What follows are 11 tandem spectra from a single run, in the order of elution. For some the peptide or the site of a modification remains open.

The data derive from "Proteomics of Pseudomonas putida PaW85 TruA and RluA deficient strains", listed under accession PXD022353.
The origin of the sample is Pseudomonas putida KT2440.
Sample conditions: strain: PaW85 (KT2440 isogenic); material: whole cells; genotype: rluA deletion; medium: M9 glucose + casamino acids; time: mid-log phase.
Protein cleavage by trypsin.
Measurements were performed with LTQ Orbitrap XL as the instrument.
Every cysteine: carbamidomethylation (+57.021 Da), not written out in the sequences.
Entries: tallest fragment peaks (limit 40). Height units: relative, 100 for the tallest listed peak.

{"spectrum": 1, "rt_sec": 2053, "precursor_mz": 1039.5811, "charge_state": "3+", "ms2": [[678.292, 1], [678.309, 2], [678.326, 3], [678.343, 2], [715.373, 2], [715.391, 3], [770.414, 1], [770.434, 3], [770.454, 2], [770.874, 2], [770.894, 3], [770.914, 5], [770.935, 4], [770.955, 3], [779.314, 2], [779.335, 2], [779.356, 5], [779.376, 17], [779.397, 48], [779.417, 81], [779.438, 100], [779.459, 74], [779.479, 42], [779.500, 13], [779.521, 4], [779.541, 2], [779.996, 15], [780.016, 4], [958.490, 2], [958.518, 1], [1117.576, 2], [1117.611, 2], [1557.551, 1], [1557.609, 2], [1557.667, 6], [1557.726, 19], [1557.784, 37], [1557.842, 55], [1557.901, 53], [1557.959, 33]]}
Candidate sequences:
1. IRQAVANQLDQRGLRPVQSGARPDLTVR at M+2 (less likely)
What each peak is: 1117.611 is y20²⁺

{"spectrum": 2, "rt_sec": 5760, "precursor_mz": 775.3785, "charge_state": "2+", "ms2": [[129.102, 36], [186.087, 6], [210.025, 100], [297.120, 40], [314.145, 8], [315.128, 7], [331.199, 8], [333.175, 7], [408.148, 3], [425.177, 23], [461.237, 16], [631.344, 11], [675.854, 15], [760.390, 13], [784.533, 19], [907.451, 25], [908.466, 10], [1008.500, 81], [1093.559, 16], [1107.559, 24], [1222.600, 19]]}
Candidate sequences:
1. EGQQVTFEAVQGQ(deam)K (highly likely)
2. EGQQVTFEAVQ(deam)GQK (less likely)
The peaks do not settle the modification site.
Cleavages seen: 8 of 13
From protein: Cold-shock protein (BGP82_21520, A0A179QZD1)
Location: 46-59
What each peak is for the first candidate: 1008.500 is y9, 297.120 is b3-H2O, 129.102 is y1-H2O, 907.451 is y8, 1107.559 is y10, 425.177 is b4-H2O, 461.237 is y4, 760.390 is y7, 631.344 is y6, 314.145 is int GQQ, 333.175 is y3, 315.128 is b3, 186.087 is int GQ

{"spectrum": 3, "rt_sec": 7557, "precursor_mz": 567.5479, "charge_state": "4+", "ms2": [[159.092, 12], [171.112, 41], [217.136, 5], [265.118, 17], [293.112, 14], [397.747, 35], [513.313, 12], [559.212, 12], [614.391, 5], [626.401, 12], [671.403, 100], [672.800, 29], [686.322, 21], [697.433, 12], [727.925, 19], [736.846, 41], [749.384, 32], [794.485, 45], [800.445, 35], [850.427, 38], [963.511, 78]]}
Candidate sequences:
1. DRDGN(deam)GLRELCGKPALLQPR at M+1 (highly likely)
Cleavages seen: 6 of 19
From protein: Homoserine kinase (thrB, Q88RK8)
Location: 84-103
What each peak is: 794.485 is y7, 736.846 is b13²⁺, 397.747 is y7²⁺, 672.800 is b12²⁺, 513.313 is y4, 697.433 is y6, 626.401 is y5, 559.212 is b5

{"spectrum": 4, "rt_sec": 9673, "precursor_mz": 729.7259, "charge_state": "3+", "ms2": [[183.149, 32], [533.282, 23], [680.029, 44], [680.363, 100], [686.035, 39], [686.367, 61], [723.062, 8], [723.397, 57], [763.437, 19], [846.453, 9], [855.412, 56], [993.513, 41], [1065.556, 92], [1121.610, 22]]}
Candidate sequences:
1. LDYRGQLFKPITSDYTLR at M+1 (about even)
What each peak is: 1065.556 is y9, 855.412 is y7, 993.513 is b8, 533.282 is y9²⁺, 1121.610 is b9, 846.453 is b7

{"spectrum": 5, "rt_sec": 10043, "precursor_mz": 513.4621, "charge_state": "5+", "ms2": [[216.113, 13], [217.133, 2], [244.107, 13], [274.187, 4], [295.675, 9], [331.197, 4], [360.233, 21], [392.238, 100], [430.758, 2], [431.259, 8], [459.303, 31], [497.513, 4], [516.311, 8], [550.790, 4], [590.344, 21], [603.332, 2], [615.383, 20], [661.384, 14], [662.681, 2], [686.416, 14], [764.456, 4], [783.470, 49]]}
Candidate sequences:
1. ESFNVHGISTGEVKMDVAAMVGRK at M+1 (highly likely)
Cleavages seen: 6 of 23
What each peak is: 459.303 is y4, 590.344 is y5, 360.233 is y3, 661.384 is y6, 295.675 is y5²⁺, 331.197 is y6²⁺, 662.681 is y19³⁺, 603.332 is y11²⁺

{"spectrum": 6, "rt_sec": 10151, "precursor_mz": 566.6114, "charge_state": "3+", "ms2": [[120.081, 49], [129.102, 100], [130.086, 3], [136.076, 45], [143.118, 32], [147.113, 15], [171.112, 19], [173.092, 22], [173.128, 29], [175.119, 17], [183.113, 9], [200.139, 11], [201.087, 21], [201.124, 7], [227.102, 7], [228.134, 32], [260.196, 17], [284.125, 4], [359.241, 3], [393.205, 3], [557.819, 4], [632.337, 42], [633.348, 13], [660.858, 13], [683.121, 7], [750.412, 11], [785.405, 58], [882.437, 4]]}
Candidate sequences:
1. AEFPEGIASYGTDALR at M+1 (highly likely)
Cleavages seen: 5 of 15
From protein: Valine--tRNA ligase (valS, Q88P76)
Location: 597-612
What each peak is: 120.081 is F immonium, 136.076 is Y immonium, 632.337 is y6, 173.092 is a2, 201.087 is b2, 175.119 is y1, 284.125 is int PEG, 882.437 is y8, 359.241 is y3

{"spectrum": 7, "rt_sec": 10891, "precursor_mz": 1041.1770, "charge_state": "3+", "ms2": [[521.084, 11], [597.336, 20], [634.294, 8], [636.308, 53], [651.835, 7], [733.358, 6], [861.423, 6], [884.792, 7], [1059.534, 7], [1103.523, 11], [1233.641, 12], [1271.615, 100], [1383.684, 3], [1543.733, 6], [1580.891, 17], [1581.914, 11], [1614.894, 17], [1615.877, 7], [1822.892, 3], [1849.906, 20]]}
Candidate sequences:
1. LGFEDRITSTISVDDSLPAGGQGAVGIECR at M+1 (about even)
What each peak is: 1271.615 is y13, 636.308 is y13²⁺, 1849.906 is b17, 1233.641 is b11, 1103.523 is y11, 634.294 is y5, 651.835 is b12-H2O²⁺, 861.423 is y8, 733.358 is y6

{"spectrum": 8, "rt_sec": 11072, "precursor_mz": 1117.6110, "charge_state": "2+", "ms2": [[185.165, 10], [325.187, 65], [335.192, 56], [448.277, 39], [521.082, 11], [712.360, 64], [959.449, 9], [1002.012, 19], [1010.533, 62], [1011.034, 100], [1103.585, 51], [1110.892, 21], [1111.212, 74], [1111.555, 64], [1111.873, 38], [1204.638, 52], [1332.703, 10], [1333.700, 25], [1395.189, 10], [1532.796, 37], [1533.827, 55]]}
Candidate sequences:
1. IVPLNYSLQTGEQVEIITSK at M+2 (highly likely)
Cleavages seen: 7 of 19
From protein: GTP pyrophosphokinase (relA, Q88MB8)
Location: 458-477
What each peak is: 1011.034 is y18²⁺ M+1, 325.187 is int PLN, 1010.533 is y18²⁺, 335.192 is y3, 1204.638 is y11, 1103.585 is y10, 448.277 is y4, 1532.796 is y14, 1333.700 is y12 M+1, 1002.012 is y18-NH3²⁺, 185.165 is a2, 1332.703 is y12

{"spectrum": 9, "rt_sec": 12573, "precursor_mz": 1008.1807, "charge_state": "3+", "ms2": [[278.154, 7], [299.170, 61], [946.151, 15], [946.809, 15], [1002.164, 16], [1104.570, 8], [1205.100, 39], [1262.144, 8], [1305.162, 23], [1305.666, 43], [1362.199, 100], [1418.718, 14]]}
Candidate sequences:
1. NAINSISDVVMNRPAPLREFDQIYMK at M+1 (about even)
What each peak is: 1362.199 is y23²⁺, 299.170 is b3, 1305.666 is y22²⁺ M+1, 1205.100 is y20²⁺, 1305.162 is y22²⁺, 1002.164 is parent-NH3³⁺, 946.151 is y24³⁺, 1418.718 is y24²⁺, 1104.570 is b20-NH3²⁺, 278.154 is y2

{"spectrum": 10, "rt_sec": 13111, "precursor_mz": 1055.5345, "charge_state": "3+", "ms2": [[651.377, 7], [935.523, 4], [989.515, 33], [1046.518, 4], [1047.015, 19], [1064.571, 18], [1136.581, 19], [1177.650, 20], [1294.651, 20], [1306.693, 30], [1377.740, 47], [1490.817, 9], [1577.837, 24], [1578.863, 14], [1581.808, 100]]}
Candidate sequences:
1. LAEVFSDAGVAVFAADVKGDLCGLGAAGAPQGK at M+3 (about even)
2. LAEVFSDAGVAVFAADVKGDLCGLGAAGAPQ(deam)GK at M+2 (less likely)
The 1 Da shift has two readings: isotope or deamidation.
What each peak is for the first candidate: 1581.808 is y17-NH3, 1306.693 is b13, 1294.651 is b27-NH3²⁺, 1136.581 is y24²⁺

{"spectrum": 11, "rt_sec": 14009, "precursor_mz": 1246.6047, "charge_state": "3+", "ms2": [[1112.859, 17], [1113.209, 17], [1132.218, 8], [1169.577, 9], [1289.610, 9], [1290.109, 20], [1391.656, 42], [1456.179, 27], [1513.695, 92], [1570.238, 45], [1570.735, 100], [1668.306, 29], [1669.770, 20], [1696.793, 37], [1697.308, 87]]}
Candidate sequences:
1. MVIGPVIDEGFYYDIAYERPFTPEDMAAIEKR at M+2 (about even)
What each peak is: 1570.735 is y26²⁺ M+1, 1513.695 is y25²⁺, 1697.308 is y29²⁺ M+1, 1570.238 is y26²⁺, 1391.656 is y23²⁺, 1696.793 is y29²⁺, 1668.306 is y28²⁺, 1456.179 is y24²⁺, 1290.109 is y21²⁺ M+1, 1289.610 is y21²⁺